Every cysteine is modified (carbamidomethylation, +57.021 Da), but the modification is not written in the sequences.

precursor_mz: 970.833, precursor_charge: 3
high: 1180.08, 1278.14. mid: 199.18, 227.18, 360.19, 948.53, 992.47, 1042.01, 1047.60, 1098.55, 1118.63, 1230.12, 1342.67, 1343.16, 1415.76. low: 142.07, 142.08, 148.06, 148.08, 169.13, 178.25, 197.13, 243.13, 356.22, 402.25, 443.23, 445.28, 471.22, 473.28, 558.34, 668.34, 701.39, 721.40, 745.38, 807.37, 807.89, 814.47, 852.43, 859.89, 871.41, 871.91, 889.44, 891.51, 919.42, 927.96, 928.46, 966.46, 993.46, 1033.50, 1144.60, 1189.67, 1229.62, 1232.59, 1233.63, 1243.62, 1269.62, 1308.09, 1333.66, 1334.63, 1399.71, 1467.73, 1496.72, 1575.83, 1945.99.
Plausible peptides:
#1 LLEPVYLVEIQCPEAAVGGIYGVLNR plus a potassium ion in place of a proton (+37.956 Da), site not determined, probability 0.90
Neutral mass: 2909.477 Da
Annotated peaks:
PV-28 internal 169.13
PV internal 197.13
a2 199.18
b2 227.18
LE internal 243.13
b3 356.22
PVY internal 360.19
y3 402.25
PVYL internal 473.28
y5 558.34
PVYLVE internal 701.39
y6 721.40
y15^2 807.37
y23^3 852.43
y16^2 871.41
y16^2 M+1 871.91
y8 891.51
y17^2 927.96
y17^2 M+1 928.46
y9 948.53
y18^2 992.47
y19-17^2 1033.50
y19^2 1042.01
y10 1047.60
y20^2 1098.55
y11 1118.63
y21^2 1180.08
y12 1189.67
y22^2 1229.62
y22^2 M+1 1230.12
y23-17^2 1269.62
y23^2 1278.14
y24-18^2 1333.66
y24^2 1342.67
y24^2 M+1 1343.16

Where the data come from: Source organism: Caenorhabditis elegans. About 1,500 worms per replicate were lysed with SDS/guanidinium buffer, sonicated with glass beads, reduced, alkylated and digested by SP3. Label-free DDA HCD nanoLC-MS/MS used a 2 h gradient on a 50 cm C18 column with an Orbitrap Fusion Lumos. Sample conditions: material: whole body; genotype: wild type; treatment: Escherichia coli OP50 (control); time: 12 h post L4 (young adult); medium: peptone-free medium plates. Digest: trypsin. The spectra come from Orbitrap Fusion Lumos, and fragmentation was by HCD.